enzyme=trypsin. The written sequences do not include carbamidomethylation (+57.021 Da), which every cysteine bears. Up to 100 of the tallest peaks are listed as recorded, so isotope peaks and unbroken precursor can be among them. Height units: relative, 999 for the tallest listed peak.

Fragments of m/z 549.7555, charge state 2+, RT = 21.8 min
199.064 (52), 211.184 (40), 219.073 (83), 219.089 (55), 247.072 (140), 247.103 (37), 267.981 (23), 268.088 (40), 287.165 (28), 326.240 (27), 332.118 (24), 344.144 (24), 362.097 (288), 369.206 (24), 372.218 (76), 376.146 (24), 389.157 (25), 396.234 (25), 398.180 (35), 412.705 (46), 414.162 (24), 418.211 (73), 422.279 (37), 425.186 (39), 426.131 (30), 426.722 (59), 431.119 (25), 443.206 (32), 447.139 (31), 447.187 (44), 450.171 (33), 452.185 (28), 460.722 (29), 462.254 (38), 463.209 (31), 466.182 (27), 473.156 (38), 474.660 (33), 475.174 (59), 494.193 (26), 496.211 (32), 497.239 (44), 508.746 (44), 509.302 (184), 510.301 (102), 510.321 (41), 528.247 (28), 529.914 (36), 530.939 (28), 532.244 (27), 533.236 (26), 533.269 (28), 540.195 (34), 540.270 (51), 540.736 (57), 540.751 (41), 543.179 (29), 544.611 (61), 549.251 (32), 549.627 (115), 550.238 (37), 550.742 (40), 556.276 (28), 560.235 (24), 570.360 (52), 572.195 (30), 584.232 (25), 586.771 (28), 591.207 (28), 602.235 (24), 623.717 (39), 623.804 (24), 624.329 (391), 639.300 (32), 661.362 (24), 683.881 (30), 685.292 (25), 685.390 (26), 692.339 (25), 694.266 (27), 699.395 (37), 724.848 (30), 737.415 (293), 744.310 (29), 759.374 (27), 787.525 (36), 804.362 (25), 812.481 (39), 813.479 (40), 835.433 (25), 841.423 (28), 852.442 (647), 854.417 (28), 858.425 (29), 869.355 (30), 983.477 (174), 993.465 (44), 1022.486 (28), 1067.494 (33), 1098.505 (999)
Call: DMDIDSFKK
Confidence: confident
Close rivals: none in contention
Formula: C47H75N11O17S | Monoisotopic mass: 1097.5063 Da | Precursor error: -9.0 ppm | Intensity explained: 56% | Backbone bonds with an ion: 6 of 8
Identified fragments: 422.279 y3 | 509.302 y4 | 624.329 y5 | 737.415 y6 | 369.206 y6 2+ | 852.442 y7 | 426.722 y7 2+ | 983.477 y8 | 247.072 b2 | 362.097 b3 | 475.174 b4 | 418.211 y7-NH3 2+ | 572.195 b5-H2O | 447.187 a4 | 540.751 precursor-H2O 2+ | 1098.505 precursor | 344.144 internal DID | 510.301 y4 iso1